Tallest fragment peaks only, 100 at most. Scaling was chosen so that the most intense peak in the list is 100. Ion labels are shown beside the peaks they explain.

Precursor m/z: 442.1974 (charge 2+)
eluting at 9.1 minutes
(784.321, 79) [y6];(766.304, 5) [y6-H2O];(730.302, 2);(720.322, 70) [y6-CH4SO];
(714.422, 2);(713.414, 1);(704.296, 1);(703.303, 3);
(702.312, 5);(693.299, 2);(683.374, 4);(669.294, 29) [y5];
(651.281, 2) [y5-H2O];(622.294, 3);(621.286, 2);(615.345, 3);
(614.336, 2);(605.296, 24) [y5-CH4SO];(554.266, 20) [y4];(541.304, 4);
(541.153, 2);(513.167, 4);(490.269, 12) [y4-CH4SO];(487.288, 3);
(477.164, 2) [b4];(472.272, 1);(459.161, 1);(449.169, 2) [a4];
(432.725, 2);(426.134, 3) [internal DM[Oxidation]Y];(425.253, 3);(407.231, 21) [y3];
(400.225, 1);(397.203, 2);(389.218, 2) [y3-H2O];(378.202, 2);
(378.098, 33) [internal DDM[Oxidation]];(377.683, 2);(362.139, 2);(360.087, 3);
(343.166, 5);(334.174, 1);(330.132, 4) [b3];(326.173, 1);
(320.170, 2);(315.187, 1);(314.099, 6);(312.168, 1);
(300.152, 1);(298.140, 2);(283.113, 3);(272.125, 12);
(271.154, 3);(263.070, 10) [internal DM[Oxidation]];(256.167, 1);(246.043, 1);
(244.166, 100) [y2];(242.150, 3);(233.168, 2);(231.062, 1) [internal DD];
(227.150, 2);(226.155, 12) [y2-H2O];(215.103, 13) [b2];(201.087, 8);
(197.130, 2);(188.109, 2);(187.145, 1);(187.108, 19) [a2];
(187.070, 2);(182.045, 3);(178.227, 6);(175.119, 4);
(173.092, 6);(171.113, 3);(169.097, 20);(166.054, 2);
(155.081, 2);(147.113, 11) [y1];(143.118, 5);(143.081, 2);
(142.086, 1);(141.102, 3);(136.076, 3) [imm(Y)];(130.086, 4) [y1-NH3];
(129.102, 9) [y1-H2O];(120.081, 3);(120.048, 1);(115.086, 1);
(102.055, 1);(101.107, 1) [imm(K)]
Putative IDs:
- VDDM[Oxidation]YPK 0.99
PTMs: oxidation on M4
Chemical formula: C38H58N8O14S
Backbone bonds with an ion: 6 of 6
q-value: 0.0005
Protein match: Uncharacterized protein (I4F81_003210, A0ACC3BSY8)
Position in protein: 125-131
Neutral mass: 882.380 Da
Residues the ladder does not order: none

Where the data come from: Source species: Pyropia haitanensis. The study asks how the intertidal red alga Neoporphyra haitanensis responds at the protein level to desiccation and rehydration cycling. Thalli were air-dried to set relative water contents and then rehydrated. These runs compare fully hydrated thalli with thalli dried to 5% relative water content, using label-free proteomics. Conditions of this sample: material: thalli; treatment: desiccation to 5% relative water content. Proteins were proteolysed with trypsin. MS instrument: Orbitrap Fusion Lumos | fragmentation: HCD.